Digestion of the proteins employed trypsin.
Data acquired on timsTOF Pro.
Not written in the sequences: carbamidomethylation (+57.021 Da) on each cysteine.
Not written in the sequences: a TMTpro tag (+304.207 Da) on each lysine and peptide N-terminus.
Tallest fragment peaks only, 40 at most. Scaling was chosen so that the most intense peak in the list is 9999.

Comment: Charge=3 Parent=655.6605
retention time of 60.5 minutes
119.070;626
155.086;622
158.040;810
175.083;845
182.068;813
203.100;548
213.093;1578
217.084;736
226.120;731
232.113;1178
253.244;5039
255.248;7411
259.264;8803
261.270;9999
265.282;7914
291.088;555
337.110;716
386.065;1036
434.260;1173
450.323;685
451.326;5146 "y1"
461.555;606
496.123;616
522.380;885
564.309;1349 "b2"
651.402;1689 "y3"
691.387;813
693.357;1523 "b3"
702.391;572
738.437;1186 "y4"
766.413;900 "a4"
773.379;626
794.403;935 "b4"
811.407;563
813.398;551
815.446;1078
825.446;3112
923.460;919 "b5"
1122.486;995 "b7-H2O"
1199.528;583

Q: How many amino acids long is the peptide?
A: 12 residues long.

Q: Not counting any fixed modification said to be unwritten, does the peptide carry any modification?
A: No, none.

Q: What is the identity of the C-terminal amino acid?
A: Lysine, written K.

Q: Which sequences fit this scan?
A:
#1 VCETEGCSSEAK (90%)

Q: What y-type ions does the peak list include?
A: y1, y3 and y4.

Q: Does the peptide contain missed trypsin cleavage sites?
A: Missed sites: 0.